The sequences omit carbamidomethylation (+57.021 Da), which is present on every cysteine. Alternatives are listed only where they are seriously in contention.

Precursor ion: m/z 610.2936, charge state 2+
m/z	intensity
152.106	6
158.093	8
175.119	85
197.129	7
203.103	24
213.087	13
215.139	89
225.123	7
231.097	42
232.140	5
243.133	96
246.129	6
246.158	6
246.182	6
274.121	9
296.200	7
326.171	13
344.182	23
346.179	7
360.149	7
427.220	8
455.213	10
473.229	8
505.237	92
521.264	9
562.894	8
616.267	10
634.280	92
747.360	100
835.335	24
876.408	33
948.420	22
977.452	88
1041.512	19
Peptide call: LETEIEGASDR
Confidence: secure
PTMs: none | Formula: C49H82N14O22 | Theoretical neutral mass: 1218.5728 Da | Precursor mass error: -0.1 ppm | Share of listed intensity explained: 85% | Organism: Ruegeria pomeroyi | Measured neutral mass: 1218.573 Da
Fragment ions:
152.106	6	n/a
158.093	8	y1-17
175.119	85	y1
197.129	7	n/a
203.103	24	int(ET-28)
213.087	13	int(ET-18)
215.139	89	a2
225.123	7	b2-18
231.097	42	int(ET)
232.140	5	n/a
243.133	96	b2
246.129	6	n/a
246.158	6	n/a
246.182	6	n/a
274.121	9	n/a
296.200	7	n/a
326.171	13	b3-18
344.182	23	b3
346.179	7	n/a
360.149	7	y3-17
427.220	8	n/a
455.213	10	b4-18
473.229	8	b4
505.237	92	y5
521.264	9	n/a
562.894	8	n/a
616.267	10	y6-18
634.280	92	y6
747.360	100	y7
835.335	24	n/a
876.408	33	y8
948.420	22	n/a
977.452	88	y9
1041.512	19	n/a

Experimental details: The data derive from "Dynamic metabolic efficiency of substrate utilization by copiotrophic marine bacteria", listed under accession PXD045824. The study's record names Alteromonas macleodii and Ruegeria pomeroyi DSS-3. Sample conditions: strain: DSS-3; material: cells; medium: acetate. Protease used: trypsin. Mass spectrometer: Orbitrap Fusion.